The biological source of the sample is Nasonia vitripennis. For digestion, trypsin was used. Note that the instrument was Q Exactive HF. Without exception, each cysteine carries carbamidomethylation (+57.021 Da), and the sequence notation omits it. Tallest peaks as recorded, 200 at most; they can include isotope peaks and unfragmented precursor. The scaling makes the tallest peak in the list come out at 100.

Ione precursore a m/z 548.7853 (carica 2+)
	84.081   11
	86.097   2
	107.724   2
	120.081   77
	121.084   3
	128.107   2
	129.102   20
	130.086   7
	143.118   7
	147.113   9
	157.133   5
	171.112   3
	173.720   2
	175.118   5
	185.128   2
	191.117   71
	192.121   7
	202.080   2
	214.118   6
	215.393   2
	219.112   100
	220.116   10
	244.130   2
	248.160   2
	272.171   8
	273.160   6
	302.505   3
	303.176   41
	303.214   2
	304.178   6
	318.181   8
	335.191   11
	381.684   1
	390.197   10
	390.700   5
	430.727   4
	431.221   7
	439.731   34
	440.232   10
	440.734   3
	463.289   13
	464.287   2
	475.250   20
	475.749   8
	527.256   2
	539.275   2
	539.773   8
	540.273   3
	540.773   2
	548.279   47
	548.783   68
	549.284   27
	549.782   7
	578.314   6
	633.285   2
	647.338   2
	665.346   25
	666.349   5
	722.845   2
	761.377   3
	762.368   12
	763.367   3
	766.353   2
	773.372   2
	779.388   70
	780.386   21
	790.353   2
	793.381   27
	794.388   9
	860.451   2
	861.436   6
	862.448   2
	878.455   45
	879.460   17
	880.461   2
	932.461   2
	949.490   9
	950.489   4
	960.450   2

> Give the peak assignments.
147.113 -> y1, 248.160 -> y2, 335.191 -> y3, 463.289 -> y4, 578.314 -> y5, 665.346 -> y6, 779.388 -> y7, 390.197 -> y7^2, 878.455 -> y8, 439.731 -> y8^2, 949.490 -> y9, 475.250 -> y9^2, 219.112 -> b2, 318.181 -> b3, 129.102 -> y1-H2O, 130.086 -> y1-NH3, 647.338 -> y6-H2O, 761.377 -> y7-H2O, 381.684 -> y7-NH3^2, 860.451 -> y8-H2O, 861.436 -> y8-NH3, 430.727 -> y8-H2O^2, 431.221 -> y8-NH3^2, 191.117 -> a2, 539.773 -> precursor-H2O^2, 548.783 -> precursor^2, 143.118 -> int. AV-CO, 171.112 -> int. AV, 202.080 -> int. NS, 214.118 -> int. VN, 244.130 -> int. DK, 84.081 -> imm(K-NH3), 120.081 -> imm(F), 121.084 -> imm(F) M+1, 192.121 -> a2 M+1, 220.116 -> b2 M+1, 390.700 -> y7^2 M+1, 440.232 -> y8^2 M+1, 440.734 -> y8^2 M+2, 475.749 -> y9^2 M+1, 540.273 -> precursor-H2O^2 M+1, 540.773 -> precursor-H2O^2 M+2, 549.284 -> precursor^2 M+1, 549.782 -> precursor^2 M+2, 666.349 -> y6 M+1, 780.386 -> y7 M+1, 879.460 -> y8 M+1, 880.461 -> y8 M+2, 950.489 -> y9 M+1

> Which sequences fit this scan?
FAVNSDKSTK
Confidence in the match: near certain, 99%

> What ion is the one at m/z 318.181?
It is b3 at m/z 318.181: the first 3 residues (FAV), charge 1+.

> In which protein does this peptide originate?
Uncharacterized protein (A0A7M7TCF4), residues 523 to 532.